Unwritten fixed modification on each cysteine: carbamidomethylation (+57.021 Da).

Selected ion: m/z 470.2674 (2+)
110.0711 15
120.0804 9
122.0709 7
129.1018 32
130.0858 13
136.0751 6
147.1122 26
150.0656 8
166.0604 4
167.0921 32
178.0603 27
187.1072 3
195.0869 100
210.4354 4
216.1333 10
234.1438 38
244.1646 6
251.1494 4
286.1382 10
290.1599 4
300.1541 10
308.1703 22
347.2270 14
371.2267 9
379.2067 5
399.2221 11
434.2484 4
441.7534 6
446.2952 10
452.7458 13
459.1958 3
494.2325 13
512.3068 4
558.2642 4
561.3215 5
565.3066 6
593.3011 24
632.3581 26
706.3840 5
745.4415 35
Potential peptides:
  GHLADVLSK (near certain)
Modified residues: none; Precursor mass error: +1.8 ppm; Backbone bonds with an ion: 8 of 8; From protein: Rootletin-like isoform X1 (LOC116290534, A0A6P8HCS5); Protein positions: 750-758; Order not shown by the fragments: none
Annotation:
y1: 147.11
y2: 234.14
y3: 347.23
y4: 446.30
y5: 561.32
y6: 632.36
y7: 745.44
y8^2: 441.75
b2: 195.09
b3: 308.17
b4: 379.21
b5: 494.23
b6: 593.30
b7: 706.38
y1-18: 129.10
y1-17: 130.09
y2-18: 216.13
b3-18: 290.16
a2: 167.09
a6: 565.31
internal HL: 251.15
internal ADV: 286.14
internal LAD: 300.15
internal LADV: 399.22
imm(H): 110.07

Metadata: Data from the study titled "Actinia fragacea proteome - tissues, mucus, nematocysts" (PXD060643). Taxon: Actinia fragacea. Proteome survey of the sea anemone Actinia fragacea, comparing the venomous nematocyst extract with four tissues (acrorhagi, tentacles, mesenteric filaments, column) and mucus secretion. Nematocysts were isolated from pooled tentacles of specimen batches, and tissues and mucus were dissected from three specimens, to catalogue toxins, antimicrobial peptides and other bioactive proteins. Recorded for this sample: extract: SDT buffer protein extract, trypsin digest. Proteolytic enzyme: trypsin. Instrument = Q Exactive HF.